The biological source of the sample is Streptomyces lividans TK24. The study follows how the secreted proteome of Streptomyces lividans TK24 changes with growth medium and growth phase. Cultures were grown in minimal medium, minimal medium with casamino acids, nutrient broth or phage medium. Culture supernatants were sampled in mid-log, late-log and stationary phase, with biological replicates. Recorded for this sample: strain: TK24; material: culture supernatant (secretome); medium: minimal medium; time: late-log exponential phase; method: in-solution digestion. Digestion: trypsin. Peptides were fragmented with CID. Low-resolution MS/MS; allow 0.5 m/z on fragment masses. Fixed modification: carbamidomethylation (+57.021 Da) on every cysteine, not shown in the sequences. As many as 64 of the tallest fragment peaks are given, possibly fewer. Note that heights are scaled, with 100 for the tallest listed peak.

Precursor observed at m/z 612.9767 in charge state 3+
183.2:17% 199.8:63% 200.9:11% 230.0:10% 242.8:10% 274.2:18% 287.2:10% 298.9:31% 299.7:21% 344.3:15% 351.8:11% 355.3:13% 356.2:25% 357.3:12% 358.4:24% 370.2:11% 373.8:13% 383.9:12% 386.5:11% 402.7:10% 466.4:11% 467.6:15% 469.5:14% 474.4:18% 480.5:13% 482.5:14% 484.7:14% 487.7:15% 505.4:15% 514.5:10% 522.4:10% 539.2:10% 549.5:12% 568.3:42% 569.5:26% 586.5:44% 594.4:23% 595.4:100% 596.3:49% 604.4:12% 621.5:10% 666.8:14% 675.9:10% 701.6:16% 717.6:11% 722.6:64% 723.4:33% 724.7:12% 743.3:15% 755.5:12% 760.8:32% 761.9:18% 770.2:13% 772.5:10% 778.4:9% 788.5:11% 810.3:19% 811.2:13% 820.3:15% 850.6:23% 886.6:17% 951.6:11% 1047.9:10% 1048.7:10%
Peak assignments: {"183.2": "b2-NH3", "274.2": "y2", "355.3": "y3-H2O", "386.5": "b4", "474.4": "y4", "586.5": "b6", "604.4": "y5-NH3", "621.5": "y5", "675.9": "y12 2+", "701.6": "b7", "722.6": "y6", "723.4": "y6 isotope", "770.2": "y14 2+", "772.5": "b8", "850.6": "y7", "886.6": "b9", "951.6": "y8"}
Match: AQVSTVDANTQTM[+15.9949]TVVR (prob. 99%)
PTMs: oxidation on M13
Chemical formula: C74H129N23O29S
Precursor error: +1.9 ppm
Cleavages seen: 12 of 16
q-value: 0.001
Protein's organism: Streptomyces lividans
Observed mass: 1835.908 Da